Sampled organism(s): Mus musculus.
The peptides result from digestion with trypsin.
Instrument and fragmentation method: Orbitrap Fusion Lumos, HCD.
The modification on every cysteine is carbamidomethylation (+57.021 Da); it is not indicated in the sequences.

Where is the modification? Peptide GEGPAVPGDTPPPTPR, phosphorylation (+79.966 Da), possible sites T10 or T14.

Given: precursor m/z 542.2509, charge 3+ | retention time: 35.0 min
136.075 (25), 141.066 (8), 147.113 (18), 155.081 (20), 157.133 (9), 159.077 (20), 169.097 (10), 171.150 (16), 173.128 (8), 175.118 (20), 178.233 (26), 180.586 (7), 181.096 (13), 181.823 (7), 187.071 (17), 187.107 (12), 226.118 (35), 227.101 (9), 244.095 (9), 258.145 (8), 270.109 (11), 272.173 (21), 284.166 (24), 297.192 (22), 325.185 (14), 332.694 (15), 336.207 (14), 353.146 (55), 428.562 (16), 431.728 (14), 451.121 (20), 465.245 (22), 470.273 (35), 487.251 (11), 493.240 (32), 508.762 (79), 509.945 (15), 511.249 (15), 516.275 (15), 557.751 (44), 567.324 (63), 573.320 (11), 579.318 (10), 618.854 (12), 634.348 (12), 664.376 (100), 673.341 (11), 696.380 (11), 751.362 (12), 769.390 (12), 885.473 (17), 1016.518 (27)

T10 is the site: GEGPAVPGDT[Phospho]PPPTPR. y4 at 470.273, y5 at 567.324 and y6 at 664.376 can be explained by T10 but not by T14.

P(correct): 0.99
Ion assignments: {"155.081": "int(GP)", "159.077": "a2", "169.097": "int(PA)", "175.118": "y1", "187.071": "b2", "226.118": "int(GPA)", "244.095": "b3", "270.109": "int(PGD)", "272.173": "y2", "284.166": "y5^2+", "325.185": "int(GPAV)", "332.694": "y6^2+", "431.728": "y8-H3PO4^2+", "451.121": "int(PGDT[Phospho])", "470.273": "y4", "493.240": "b6-H2O", "508.762": "y10-H3PO4^2+", "511.249": "b6", "557.751": "y10^2+", "567.324": "y5", "664.376": "y6", "1016.518": "y10-H3PO4"}